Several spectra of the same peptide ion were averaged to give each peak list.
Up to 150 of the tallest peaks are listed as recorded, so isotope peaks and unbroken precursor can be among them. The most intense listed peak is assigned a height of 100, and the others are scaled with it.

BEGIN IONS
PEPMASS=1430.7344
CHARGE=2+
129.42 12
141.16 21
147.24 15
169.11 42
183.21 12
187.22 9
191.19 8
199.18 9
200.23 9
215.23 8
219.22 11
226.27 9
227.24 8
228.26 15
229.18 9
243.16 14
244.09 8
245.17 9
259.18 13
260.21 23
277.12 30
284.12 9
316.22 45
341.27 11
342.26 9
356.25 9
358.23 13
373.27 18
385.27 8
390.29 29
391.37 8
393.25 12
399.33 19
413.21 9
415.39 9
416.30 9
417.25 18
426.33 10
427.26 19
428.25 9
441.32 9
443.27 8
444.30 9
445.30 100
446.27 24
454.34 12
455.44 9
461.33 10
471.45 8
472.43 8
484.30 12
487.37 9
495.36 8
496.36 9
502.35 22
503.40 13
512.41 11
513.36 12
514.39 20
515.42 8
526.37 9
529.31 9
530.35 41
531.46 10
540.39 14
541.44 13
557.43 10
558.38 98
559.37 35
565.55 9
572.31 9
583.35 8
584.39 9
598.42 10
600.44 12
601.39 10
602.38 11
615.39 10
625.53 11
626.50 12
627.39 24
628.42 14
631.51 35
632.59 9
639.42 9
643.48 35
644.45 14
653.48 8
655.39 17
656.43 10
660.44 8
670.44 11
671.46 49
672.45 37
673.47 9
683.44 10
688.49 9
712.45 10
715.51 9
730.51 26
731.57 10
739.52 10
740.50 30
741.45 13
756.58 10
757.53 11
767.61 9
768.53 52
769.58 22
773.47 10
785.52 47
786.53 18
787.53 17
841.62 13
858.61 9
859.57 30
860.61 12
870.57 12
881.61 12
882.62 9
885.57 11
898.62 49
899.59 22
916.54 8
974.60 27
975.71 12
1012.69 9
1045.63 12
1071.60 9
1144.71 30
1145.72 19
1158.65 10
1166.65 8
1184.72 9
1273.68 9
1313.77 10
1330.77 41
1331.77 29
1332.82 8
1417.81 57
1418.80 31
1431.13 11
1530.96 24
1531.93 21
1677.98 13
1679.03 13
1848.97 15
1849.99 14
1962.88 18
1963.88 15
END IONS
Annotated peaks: 147.24 y1 | 260.21 y2 | 373.27 y3 | 502.35 y4 | 631.51 y5 | 730.51 y6 | 859.57 y7 | 974.60 y8 | 1144.71 y10 | 1273.68 y11 | 1417.81 y13 | 1677.98 y15 | 1848.97 y17 | 169.11 b2 | 316.22 b3 | 445.30 b4 | 558.38 b5 | 671.46 b6 | 785.52 b7 | 898.62 b8 | 1012.69 b9 | 427.26 b4-H2O | 540.39 b5-H2O | 653.48 b6-H2O | 768.53 b7-NH3 | 881.61 b8-NH3 | 1166.65 b11-NH3 | 141.16 a2 | 417.25 a4 | 530.35 a5 | 643.48 a6 | 757.53 a7 | 870.57 a8 | 1313.77 b12-NH3 or y12-NH3 | 1330.77 y12 or b12 | 1530.96 y14 or b14 | 446.27 b4 M+1 | 559.37 b5 M+1 | 632.59 y5 M+1 | 731.57 y6 M+1 | 769.58 b7-NH3 M+1 | 786.53 b7 M+1 | 860.61 y7 M+1 | 899.59 b8 M+1 | 975.71 y8 M+1 | 1145.72 y10 M+1 | 1418.80 y13 M+1 | 1679.03 y15 M+1 | 1849.99 y17 M+1
Candidate peptides:
1. PAFELLNINGNFISGEGIDEVEEILK - 0.99
Modified residues: none | Elemental formula: C129H202N30O43 | Matched intensity: 53% | Order not shown by the fragments: P1-A2, G10-N11, F12-I13, S14-G15, G17-I18

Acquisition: The sample was obtained from Zea mays. Ions fragmented via HCD. Fragment tolerance: 0.5 m/z.